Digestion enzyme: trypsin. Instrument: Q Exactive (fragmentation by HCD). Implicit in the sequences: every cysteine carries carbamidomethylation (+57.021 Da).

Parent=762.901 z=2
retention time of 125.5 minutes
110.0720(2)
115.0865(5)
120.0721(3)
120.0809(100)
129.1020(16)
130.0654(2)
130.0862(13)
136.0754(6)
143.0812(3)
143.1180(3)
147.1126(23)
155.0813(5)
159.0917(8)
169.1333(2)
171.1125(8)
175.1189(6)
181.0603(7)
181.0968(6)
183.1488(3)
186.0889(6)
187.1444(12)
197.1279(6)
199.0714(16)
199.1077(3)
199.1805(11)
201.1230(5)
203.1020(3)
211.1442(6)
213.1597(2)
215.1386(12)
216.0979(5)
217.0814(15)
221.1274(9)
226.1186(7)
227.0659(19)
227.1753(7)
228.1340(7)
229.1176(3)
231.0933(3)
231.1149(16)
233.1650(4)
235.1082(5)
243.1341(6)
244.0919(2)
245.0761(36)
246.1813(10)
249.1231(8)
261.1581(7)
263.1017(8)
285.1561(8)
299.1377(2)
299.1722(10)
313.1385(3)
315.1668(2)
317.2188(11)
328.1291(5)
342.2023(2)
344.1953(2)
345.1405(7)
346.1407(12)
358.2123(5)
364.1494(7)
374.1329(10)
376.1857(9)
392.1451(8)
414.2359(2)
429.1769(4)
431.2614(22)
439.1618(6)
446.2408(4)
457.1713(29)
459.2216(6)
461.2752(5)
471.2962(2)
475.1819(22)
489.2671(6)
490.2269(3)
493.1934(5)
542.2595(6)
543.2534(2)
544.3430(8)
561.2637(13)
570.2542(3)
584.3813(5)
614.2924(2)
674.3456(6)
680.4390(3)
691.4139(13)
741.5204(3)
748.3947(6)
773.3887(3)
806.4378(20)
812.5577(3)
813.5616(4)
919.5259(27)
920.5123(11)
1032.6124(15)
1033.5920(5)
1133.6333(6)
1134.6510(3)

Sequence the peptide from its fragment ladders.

Precursor: m/z 762.901; charge: 2+; neutral mass: 1523.787 Da.

y series | from C-terminus | start H2O + H+ (19.018):
y1 147.1126: +128.0948 = K
y2 246.1813: +99.0687 = V
y3 317.2188: +71.0375 = A
y4 431.2614: +114.0426 = N
y5 544.3430: +113.0816 = L/I
y6 691.4139: +147.0709 = F
y7 806.4378: +115.0239 = D
y8 919.5259: +113.0881 = L/I
y9 1032.6124: +113.0865 = L/I
End of the y ladder to MH+: 492.18 = residues not identified by this step

b series, reading in from the N-terminus, initial value a proton (1.007):
b2 245.0761: +244.0688 = possibly D + E, or M(+15.99) + P (order not shown)
b3 392.1451: +147.0690 = F
b4 493.1934: +101.0483 = T

What the steps support is [244.0688]FTLLDFLNAVK; they leave the rest open. Mass does not tell L from I, so L stands for either.

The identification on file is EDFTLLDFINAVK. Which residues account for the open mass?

ED accounts for the 244.0688 gap (calc. 244.070).
Calculated mass 1523.787 Da; observed 1523.787 Da.

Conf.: 99%
Assignments:
ion	m/z
F immonium	120.0809
y1-18	129.1020
y1-17	130.0862
int AV-28	143.1180
y1	147.1126
int AV	171.1125
int NA	186.0889
int TL-28	187.1444
int TL-18	197.1279
int LL-28	199.1805
int LD-28	201.1230
int TL	215.1386
a2	217.0814
int FT-28	221.1274
b2-18	227.0659
int LL	227.1753
int IN	228.1340
int LD	229.1176
int FT-18	231.1149
int FI-28	233.1650
int DF-28	235.1082
b2	245.0761
y2	246.1813
int FT	249.1231
int FI	261.1581
int DF	263.1017
int NAV	285.1561
int INA	299.1722
y3	317.2188
int LLD	342.2023
a3	364.1494
b3-18	374.1329
int LDF	376.1857
b3	392.1451
y4-17	414.2359
y4	431.2614
int FINA	446.2408
b4-18	475.1819
int LLDF	489.2671
int DFIN	490.2269
b4	493.1934
y5	544.3430
y6	691.4139
y7	806.4378
y8	919.5259
y9	1032.6124